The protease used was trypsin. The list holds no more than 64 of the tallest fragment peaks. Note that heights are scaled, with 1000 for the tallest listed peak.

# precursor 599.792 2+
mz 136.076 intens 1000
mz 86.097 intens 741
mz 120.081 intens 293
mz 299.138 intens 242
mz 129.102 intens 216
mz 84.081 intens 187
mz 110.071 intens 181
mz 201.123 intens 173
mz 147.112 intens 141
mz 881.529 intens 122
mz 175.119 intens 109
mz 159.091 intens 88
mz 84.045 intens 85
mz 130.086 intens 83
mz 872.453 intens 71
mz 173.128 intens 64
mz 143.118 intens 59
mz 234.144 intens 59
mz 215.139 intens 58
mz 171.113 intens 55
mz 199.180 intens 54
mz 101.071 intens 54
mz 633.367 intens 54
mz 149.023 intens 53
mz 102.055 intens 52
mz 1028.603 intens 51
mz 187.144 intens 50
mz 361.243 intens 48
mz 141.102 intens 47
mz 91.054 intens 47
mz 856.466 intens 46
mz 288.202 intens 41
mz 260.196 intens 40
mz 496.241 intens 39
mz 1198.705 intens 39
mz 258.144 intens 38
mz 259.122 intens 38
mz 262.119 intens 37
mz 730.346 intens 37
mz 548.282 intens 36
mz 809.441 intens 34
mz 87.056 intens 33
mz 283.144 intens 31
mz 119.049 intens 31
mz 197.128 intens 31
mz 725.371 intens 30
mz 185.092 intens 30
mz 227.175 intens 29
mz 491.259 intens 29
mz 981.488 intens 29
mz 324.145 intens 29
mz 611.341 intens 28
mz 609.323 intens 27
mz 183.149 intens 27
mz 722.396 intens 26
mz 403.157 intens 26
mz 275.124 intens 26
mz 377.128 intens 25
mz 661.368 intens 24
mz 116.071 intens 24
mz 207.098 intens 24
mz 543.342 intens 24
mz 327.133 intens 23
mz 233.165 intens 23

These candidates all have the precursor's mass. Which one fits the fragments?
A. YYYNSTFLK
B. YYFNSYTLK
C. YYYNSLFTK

Selected: B, YYFNSYTLK.

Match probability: 99%
Assignments:
m/z 147.112: y1
m/z 260.196: y2
m/z 361.243: y3
m/z 611.341: y5
m/z 872.453: y7
m/z 327.133: b2
m/z 129.102: y1-H2O
m/z 130.086: y1-NH3
m/z 299.138: a2
m/z 187.144: internal-TL-CO
m/z 197.128: internal-TL-H2O
m/z 215.139: internal-TL
m/z 262.119: internal-FN
m/z 84.081: immonium K-NH3
m/z 86.097: immonium L/I
m/z 87.056: immonium N
m/z 120.081: immonium F
m/z 136.076: immonium Y